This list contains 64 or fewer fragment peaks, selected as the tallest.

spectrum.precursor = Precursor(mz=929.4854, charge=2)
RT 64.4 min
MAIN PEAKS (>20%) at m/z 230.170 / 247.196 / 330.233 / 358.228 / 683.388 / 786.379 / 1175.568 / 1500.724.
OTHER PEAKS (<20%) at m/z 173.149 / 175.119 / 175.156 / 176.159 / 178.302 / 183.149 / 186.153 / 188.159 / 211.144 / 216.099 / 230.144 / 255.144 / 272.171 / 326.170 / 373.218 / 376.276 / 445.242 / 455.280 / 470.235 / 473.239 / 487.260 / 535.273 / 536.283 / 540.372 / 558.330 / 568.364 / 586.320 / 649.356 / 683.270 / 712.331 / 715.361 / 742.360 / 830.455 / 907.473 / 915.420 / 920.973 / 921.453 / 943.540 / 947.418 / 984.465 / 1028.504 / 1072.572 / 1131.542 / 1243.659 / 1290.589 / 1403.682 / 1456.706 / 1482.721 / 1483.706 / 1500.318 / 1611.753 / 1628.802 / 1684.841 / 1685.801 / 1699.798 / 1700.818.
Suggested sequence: [TMT6plex]-QPLDFIEGNQNTPR
Reliability: confident, 99%
Elemental formula: C78[13C]4H129N22[15N]O26 | Monoisotopic mass: 1856.9584 Da | Backbone bonds with an ion: 12 of 13 | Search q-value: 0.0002 | Protein match: Inactive phospholipase C-like protein 1 (Plcl1, Q3USB7) | Location: 228-241 | Protein's organism: Mus musculus
Fragment annotation:
175.12 → y_1+
183.15 → int(PL-CO)
211.14 → int(PL)
216.10 → int(NT)
230.17 → cleaved tag
255.14 → y_2-NH3+
272.17 → y_2+
326.17 → int(PLD)
330.23 → a_1+
358.23 → b_1+
373.22 → y_3+
455.28 → b_2+
470.24 → y_4-NH3+
473.24 → int(PLDF)
487.26 → y_4+
540.37 → a_3+
568.36 → b_3+
586.32 → int(PLDFI)
683.39 → b_4+
712.33 → y_6-NH3+
715.36 → int(PLDFIE)
742.36 → y_13-NH3++
786.38 → y_7+
830.46 → b_5+
915.42 → y_8+
920.97 → prec-NH3++
943.54 → b_6+
1028.50 → y_9+
1072.57 → b_7+
1175.57 → y_10+
1243.66 → b_9+
1290.59 → y_11+
1403.68 → y_12+
1482.72 → y_13-H2O+
1483.71 → y_13-NH3+
1500.72 → y_13+

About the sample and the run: Species in the dataset: Homo sapiens and Mus musculus. The study identifies ubiquitination substrates of the E3 ligase TRIM2 with ubiquitin-specific proximity labelling and TMT proteomics in transfected HEK293-T cells, maps TMEM106B ubiquitination sites and interactors, and profiles the full proteome of wild type versus TRIM2/TRIM3 double knockout mouse stem cell-derived neurons. Conditions of this sample: method: TMT isobaric labelling, high pH reversed-phase fractionation, nanoLC-MS/MS DDA; fraction: fraction 10. The digesting enzyme was trypsin. Fragmented using HCD.